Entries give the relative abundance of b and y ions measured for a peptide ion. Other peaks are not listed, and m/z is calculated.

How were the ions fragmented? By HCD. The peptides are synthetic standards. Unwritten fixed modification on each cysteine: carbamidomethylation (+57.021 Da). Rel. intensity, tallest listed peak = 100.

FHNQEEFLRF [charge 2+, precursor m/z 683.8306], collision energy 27
- 166.086  4 (y1)
- 285.135  68 (b2)
- 322.187  6 (y2)
- 399.178  11 (b3)
- 435.271  2 (y3)
- 527.236  3 (b4)
- 582.340  7 (y4)
- 601.291  11 (b9++)
- 610.296  59 (y9++)
- 656.279  3 (b5)
- 711.382  5 (y5)
- 785.321  3 (b6)
- 840.425  12 (y6)
- 932.390  2 (b7)
- 968.484  20 (y7)
- 1045.474  3 (b8)
- 1082.526  100 (y8)
- 1219.585  2 (y9)

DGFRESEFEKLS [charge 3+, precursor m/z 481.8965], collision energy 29
- 106.050  48 (y1)
- 173.056  33 (b2)
- 219.134  17 (y2)
- 238.616  3 (b4++)
- 303.138  5 (b5++)
- 312.174  62 (y5++)
- 320.124  7 (b3)
- 346.654  11 (b6++)
- 347.229  59 (y3)
- 411.175  8 (b7++)
- 420.211  1 (y7++)
- 476.271  73 (y4)
- 484.709  1 (b8++)
- 562.783  30 (y9++)
- 605.268  20 (b5)
- 623.340  100 (y5)
- 636.317  55 (y10++)
- 664.828  24 (y11++)
- 669.820  19 (b11++)
- 692.300  41 (b6)
- 752.383  12 (y6)
- 821.342  70 (b7)
- 839.415  4 (y7)
- 968.411  6 (b8)
- 1097.453  10 (b9)
- 1225.548  2 (b10)

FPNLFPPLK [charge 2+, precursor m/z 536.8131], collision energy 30
- 147.113  18 (y1)
- 245.128  12 (b2)
- 260.197  5 (y2)
- 357.250  11 (y3)
- 359.171  6 (b3)
- 454.302  84 (y4)
- 463.279  100 (y8++)
- 472.255  15 (b4)
- 601.371  30 (y5)
- 619.324  10 (b5)
- 714.455  17 (y6)
- 716.377  3 (b6)
- 828.498  46 (y7)
- 925.551  15 (y8)
- 926.513  6 (b8)

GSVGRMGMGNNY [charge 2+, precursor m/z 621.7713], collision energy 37
- 145.061  18 (b2)
- 182.081  53 (y1)
- 244.129  4 (b3)
- 296.124  18 (y2)
- 457.252  64 (b5)
- 588.292  18 (b6)
- 645.314  42 (b7)
- 776.354  52 (b8)
- 833.376  51 (b9)
- 942.392  9 (y8)
- 947.419  100 (b10)
- 999.414  56 (y9)
- 1061.462  30 (b11)
- 1098.482  16 (y10)

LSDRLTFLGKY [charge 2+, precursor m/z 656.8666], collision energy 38
- 182.081  15 (y1)
- 201.123  6 (b2)
- 310.176  33 (y2)
- 343.695  2 (b6++)
- 367.198  20 (y3)
- 472.251  31 (b4)
- 480.282  4 (y4)
- 566.330  2 (b10++)
- 585.336  9 (b5)
- 627.350  3 (y5)
- 686.383  32 (b6)
- 833.452  100 (b7)
- 946.536  67 (b8)
- 1003.557  95 (b9)
- 1112.610  3 (y9)
- 1131.652  12 (b10)
- 1199.642  6 (y10)

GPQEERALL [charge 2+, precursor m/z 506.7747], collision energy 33
- 132.102  16 (y1)
- 155.081  40 (b2)
- 245.186  6 (y2)
- 283.140  10 (b3)
- 349.167  6 (b6++)
- 384.685  7 (b7++)
- 412.183  4 (b4)
- 429.738  1 (y7++)
- 441.227  5 (b8++)
- 472.324  14 (y4)
- 478.264  36 (y8++)
- 541.225  1 (b5)
- 601.367  43 (y5)
- 697.326  9 (b6)
- 730.409  100 (y6)
- 768.363  24 (b7)
- 858.468  88 (y7)
- 881.448  14 (b8)

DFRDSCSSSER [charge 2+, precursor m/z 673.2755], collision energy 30
- 175.119  8 (y1)
- 534.231  3 (b4)
- 615.762  100 (y10++)
- 812.320  4 (y7)
- 927.347  5 (y8)
- 1171.432  6 (b10)